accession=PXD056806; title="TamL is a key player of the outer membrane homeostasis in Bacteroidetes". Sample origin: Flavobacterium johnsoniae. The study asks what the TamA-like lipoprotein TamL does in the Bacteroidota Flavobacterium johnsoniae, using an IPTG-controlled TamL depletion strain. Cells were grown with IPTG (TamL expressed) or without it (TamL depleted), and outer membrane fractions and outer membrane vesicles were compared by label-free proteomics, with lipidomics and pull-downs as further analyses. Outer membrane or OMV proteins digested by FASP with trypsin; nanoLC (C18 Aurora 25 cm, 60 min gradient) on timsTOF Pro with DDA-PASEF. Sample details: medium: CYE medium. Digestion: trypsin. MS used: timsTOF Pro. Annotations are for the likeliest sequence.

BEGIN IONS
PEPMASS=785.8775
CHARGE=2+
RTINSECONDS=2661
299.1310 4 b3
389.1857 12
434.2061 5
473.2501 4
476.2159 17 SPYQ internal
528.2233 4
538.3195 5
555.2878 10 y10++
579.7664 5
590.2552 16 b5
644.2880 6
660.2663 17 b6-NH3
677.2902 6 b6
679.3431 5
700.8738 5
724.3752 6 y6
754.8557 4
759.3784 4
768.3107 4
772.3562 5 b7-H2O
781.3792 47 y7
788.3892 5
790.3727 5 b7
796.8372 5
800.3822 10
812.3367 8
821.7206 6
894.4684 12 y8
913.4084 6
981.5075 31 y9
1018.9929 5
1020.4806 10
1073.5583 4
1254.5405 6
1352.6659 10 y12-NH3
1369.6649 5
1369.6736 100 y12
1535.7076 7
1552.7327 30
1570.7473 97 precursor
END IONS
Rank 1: NSPYQSLGGETVYR (confident)
Monoisotopic mass: 1569.7423 Da; Precursor error: -1.2 ppm; Explained intensity: 69%; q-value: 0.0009; Protein: Outer membrane cobalamin receptor protein (SAMN05444388_102490, A0A1M5JE59); Organism: Flavobacterium johnsoniae; Precursor neutral mass: 1569.740 Da; Order not fixed by the main ion series: N1-S2, G9-R14